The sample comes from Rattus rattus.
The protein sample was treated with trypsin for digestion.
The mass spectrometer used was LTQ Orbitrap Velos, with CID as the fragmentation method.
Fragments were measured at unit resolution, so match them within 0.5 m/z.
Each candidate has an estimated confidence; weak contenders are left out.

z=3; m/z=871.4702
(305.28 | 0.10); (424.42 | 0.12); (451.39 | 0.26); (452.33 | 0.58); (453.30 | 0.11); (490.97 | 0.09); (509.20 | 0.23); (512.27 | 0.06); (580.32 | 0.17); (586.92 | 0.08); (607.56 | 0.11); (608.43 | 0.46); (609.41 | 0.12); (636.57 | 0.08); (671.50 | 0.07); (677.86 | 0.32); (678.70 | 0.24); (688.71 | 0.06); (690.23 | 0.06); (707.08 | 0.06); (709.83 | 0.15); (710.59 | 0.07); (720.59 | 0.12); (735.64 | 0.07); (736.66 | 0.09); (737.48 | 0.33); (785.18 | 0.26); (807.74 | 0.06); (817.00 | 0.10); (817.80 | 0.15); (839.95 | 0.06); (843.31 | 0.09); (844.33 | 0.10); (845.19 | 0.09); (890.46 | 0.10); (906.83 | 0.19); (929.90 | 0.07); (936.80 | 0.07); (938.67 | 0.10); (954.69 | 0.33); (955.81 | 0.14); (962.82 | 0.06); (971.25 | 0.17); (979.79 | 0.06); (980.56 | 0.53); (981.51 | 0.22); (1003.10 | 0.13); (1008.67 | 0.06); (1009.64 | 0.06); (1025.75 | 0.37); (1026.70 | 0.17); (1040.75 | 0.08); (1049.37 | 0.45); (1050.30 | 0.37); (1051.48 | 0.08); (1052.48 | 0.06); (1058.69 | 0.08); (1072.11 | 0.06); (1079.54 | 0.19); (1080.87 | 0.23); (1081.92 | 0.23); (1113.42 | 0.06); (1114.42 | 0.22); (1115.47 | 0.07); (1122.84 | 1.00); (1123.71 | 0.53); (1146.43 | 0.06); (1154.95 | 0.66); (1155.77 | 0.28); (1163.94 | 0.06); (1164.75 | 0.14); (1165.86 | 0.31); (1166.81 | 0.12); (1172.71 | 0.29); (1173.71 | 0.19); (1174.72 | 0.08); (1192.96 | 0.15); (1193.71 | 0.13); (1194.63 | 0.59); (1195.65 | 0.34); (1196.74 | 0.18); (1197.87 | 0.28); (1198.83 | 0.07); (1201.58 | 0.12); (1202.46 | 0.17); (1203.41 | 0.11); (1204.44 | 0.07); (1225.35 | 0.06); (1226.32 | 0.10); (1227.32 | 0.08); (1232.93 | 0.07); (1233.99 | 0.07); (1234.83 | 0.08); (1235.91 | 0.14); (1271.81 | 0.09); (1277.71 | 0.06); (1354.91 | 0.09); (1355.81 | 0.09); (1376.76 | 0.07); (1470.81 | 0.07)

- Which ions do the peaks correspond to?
  b8 = 1194.63; b1 = 452.33; b6 = 980.56; b3 = 608.43; y6 = 1025.75; b8 isotope = 1195.65; b4 = 737.48; y5 = 954.69; y7 = 1172.71; y1 = 451.39; b16^2+ = 1081.92; b6 isotope = 981.51; b7 = 1079.54; y7 isotope = 1173.71; y6 isotope = 1026.70; y9^2+ = 709.83; y5 isotope = 955.81; y14^2+ = 1003.10; y3 = 720.59; b3 isotope = 609.41; b1 isotope = 453.30; y2 = 607.56; y13^2+ = 938.67; y11^2+ = 817.00; y8 = 1271.81; b6^2+ = 490.97; y7^2+ = 586.92; y8^2+ = 636.57; b9^2+ = 671.50; y16-18^2+ = 1072.11; y6-17 = 1008.67

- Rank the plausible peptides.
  {"[+304.2054]-FGVEQDVDM[+15.9949]VFASFIRK[+304.2054]": "99%"}

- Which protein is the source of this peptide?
  Pyruvate kinase PKM (Pkm, P11980, Rattus norvegicus), residues 231 to 247; the same sequence is also encoded elsewhere (other genes: 4).

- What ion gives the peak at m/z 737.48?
  The m/z 737.48 peak is b4, meaning the first 4 residues (FGVE), charge 1+.